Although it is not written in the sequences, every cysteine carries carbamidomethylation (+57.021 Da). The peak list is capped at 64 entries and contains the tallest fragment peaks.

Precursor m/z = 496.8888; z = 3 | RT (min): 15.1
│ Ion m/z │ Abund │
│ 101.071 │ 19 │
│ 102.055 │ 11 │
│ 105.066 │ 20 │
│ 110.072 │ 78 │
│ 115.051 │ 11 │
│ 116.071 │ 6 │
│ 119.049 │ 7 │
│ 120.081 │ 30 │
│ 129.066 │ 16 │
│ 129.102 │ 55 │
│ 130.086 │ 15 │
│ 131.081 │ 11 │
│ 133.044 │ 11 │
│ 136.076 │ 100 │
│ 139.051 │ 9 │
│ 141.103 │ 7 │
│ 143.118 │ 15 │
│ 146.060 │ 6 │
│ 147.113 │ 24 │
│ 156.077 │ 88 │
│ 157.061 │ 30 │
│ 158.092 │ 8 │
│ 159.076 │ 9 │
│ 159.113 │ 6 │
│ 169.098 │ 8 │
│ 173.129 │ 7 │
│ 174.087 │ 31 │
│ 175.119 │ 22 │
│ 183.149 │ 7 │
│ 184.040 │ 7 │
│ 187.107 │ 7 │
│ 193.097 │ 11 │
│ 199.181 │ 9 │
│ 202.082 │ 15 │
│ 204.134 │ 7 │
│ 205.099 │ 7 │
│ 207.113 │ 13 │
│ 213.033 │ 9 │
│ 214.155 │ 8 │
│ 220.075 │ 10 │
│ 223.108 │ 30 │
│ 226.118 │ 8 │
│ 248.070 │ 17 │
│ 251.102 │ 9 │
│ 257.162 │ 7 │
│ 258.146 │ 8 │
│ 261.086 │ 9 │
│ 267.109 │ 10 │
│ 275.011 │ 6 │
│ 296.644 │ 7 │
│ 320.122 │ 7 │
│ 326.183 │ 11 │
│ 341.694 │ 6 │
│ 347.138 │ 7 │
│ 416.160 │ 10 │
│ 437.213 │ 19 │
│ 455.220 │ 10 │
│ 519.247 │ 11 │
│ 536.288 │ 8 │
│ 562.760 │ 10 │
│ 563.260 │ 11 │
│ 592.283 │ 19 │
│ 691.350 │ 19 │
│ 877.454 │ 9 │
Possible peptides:
#1 NSYSCSVVHEGLH (confidence 99%)
Modified residues: only the fixed ones | Mass error: -1.2 ppm | Neutral mass: 1487.645 Da | Stretches of unproven order: N1-S2, S6-V7, G11-L12
Annotation: 136.08 immonium Y; 156.08 y1; 110.07 immonium H; 174.09 a2; 223.11 internal SY-CO; 437.21 y4-H2O; 691.35 y6; 592.28 y5; 248.07 internal SC; 202.08 b2; 563.26 y10++ iso1; 133.04 immonium C(cam); 519.25 y9++; 102.06 immonium E; 326.18 y3; 562.76 y10++; 455.22 y4; 220.08 internal SC-CO; 267.11 internal HE; 877.45 y8; 251.10 internal SY; 169.10 internal SV-H2O; 347.14 b3-H2O; 187.11 internal SV; 296.64 y5++; 159.11 internal SV-CO

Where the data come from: Digested with trypsin. How were the spectra acquired? On Q Exactive HF, using HCD.